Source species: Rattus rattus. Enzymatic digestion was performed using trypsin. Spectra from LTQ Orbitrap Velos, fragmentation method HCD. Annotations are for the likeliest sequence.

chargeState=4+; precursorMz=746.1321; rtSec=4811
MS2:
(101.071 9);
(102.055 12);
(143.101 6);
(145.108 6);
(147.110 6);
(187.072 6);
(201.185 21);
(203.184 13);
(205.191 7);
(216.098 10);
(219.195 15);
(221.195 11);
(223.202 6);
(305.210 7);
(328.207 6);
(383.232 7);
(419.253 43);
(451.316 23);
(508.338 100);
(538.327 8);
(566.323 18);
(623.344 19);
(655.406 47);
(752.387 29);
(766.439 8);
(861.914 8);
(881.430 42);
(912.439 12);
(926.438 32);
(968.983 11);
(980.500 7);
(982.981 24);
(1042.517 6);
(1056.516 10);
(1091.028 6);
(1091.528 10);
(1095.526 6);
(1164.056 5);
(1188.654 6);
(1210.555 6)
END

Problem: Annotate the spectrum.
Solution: y1 at 451.316 | y2 at 508.338 | y3 at 655.406 | y3++ at 328.207 | b1 at 419.253 | b2 at 566.323 | b3 at 623.344 | b4 at 752.387 | b5 at 881.430 | b6 at 980.500 | b7 at 1095.526 | b8 at 1210.555 | b12++ at 861.914 | b13++ at 926.438 | b14++ at 982.981 | b15++ at 1056.516 | b17++ at 1164.056 | y4-NH3 at 766.439 | b16-H2O++ at 1091.028 | a2 at 538.327 | internal GE at 187.072 | internal SQ at 216.098 | immonium Q at 101.071 | immonium E at 102.055 | cleaved tag at 305.210 | b16-H2O++ iso1 at 1091.528

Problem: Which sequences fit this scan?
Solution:
  (+304.21)-NFGEEVDDENLRELFSQFGK(+304.21): near certain, 99%

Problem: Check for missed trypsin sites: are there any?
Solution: 1, C-terminal to R12.

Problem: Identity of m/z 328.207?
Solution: At m/z 328.207 the ion is y3++, which denotes the last 3 residues (FGK), charge 2+.

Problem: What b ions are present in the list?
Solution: b1, b2, b3, b4, b5, b6, b7, b8, b12, b13, b14, b15 and b17.

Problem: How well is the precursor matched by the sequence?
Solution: Since the calculated m/z is 746.1330, the error works out to -1.2 ppm.